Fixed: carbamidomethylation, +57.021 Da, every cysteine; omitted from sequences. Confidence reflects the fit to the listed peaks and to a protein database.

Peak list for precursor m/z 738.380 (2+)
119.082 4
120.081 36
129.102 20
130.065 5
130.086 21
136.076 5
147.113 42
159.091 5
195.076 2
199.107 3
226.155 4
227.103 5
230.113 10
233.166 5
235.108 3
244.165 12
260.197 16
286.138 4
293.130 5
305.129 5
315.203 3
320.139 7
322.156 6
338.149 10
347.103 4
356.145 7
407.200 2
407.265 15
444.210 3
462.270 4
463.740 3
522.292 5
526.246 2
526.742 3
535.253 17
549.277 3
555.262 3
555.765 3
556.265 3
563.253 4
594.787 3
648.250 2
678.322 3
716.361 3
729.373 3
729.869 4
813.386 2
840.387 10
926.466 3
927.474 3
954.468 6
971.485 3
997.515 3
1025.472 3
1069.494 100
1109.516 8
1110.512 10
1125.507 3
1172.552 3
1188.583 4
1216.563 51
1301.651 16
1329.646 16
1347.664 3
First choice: TQYREYLDFIK, probability 0.99
Molecular formula: C69H102N16O20
Calculated monoisotopic mass: 1474.7456 Da
Intensity explained: 68%
Residues the ladder does not order: T1-Q2, Y3-R4, Y6-L7
Fragment annotation: 120.08 is immonium F, 129.10 is y1-H2O, 130.09 is y1-NH3, 136.08 is immonium Y, 147.11 is y1, 230.11 is b2, 260.20 is y2, 407.27 is y3, 522.29 is y4, 526.25 is b8-H2O²⁺, 526.74 is b8-NH3²⁺, 535.25 is b8²⁺, 549.28 is b4, 678.32 is b5, 729.37 is precursor-H2O²⁺, 729.87 is precursor-NH3²⁺, 926.47 is a7, 927.47 is y7, 954.47 is b7, 1069.49 is b8, 1216.56 is b9, 1301.65 is a10, 1329.65 is b10

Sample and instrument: Recorded for this sample: run type: standard. Fragmentation technique: HCD. Origin: chemical peptide synthesis.